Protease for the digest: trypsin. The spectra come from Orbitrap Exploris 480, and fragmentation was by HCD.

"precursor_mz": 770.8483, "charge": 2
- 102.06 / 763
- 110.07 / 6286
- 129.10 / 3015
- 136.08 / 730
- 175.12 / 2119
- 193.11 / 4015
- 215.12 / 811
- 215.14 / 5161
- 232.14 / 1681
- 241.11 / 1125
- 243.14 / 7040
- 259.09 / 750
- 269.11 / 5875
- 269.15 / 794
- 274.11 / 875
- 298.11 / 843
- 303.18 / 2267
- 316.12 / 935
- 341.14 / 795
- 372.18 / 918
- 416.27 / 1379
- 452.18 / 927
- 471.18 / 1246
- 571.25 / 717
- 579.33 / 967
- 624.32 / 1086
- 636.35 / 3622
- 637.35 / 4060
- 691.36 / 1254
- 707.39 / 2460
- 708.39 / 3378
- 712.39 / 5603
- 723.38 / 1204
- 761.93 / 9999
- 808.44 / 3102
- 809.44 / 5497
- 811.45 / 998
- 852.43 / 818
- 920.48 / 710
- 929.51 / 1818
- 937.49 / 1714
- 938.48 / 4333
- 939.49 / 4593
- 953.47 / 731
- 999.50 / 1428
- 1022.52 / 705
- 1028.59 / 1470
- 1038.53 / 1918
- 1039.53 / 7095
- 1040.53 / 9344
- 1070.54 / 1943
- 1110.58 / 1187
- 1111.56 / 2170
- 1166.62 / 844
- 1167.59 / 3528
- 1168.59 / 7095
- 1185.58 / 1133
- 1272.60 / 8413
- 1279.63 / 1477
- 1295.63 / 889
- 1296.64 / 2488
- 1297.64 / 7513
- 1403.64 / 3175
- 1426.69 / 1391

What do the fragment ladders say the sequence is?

The precursor has m/z 770.8483 and charge 2+, which gives a neutral mass of 1539.682 Da.

y ladder as read from the C-terminus, with water plus a proton (19.018) as the base:
y1 175.12: +156.10 = R
y2 232.14: +57.02 = G
y ion 624.32: +392.18 = a gap of unknown composition
y ion 723.38: +99.06 = V
y ion 852.43: +129.05 = E
y ion 999.50: +147.07 = F
y ion 1070.54: +71.04 = A
y ion 1185.58: +115.04 = D
y ion 1272.60: +87.02 = S
y ion 1403.64: +131.04 = M
Delta mass, final y ion to intact peptide (MH+): 137.05 = H

These steps get as far as HMSDAFEV(392.18 Da)GR, leaving the gaps open.

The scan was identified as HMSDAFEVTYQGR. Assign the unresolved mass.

The gap of 392.18 is TYQ, calculated 392.170.
The peptide's calculated mass is 1539.678 Da.

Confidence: almost certain
Interpreted peaks: {"y1 +R": 175.12, "y2 +G": 232.14, "y5 +TYQ": 624.32, "y6 +V": 723.38, "y7 +E": 852.43, "y8 +F": 999.50, "y9 +A": 1070.54, "y10 +D": 1185.58, "y11 +S": 1272.60, "y12 +M": 1403.64, "b2 +HM": 269.11, "y2-NH3": 215.12, "a2": 241.11, "int. SDA": 274.11, "Imm-E": 102.06, "Imm-H": 110.07, "Imm-Y": 136.08}
Likely interfering peptide: IEEGATETAGYLAGR (2+, m/z 769.38): b2 243.14, y3 303.18, b3 372.18, y4 416.27, y5 579.33, y6 636.35, y7 707.39, y8 808.44, y9 937.49, y10 1038.53, y13 1295.63